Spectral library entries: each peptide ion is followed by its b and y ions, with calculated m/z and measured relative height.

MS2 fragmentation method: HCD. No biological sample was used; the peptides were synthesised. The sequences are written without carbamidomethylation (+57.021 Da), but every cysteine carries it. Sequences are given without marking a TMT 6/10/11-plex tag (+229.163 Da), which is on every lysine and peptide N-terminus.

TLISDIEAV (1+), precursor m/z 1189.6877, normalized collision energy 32
1072.609;190 b8
1001.572;420 b7
872.529;240 b6
759.445;999 b5
644.418;130 b4
557.386;420 b3
444.302;460 b2
331.218;210 b1

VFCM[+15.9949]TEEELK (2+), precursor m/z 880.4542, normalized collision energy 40
977.535;60 y6
876.488;110 y5
747.445;110 y4
636.338;180 b3
618.402;190 y3
489.360;330 y2
476.307;360 b2
376.276;689 y1
329.239;999 b1

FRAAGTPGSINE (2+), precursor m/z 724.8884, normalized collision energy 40
1187.673;20 b10
1074.589;310 b9
987.557;130 b8
930.536;30 b7
833.483;210 b6
732.435;80 b5
675.414;40 b4
651.362;140 b11++
616.294;120 y6
604.377;40 b3
594.340;140 b10++
537.798;999 b9++
533.340;110 b2
494.282;619 b8++
465.772;70 b7++
417.245;160 b6++
377.239;90 b1
375.187;10 y3
262.103;410 y2
148.060;150 y1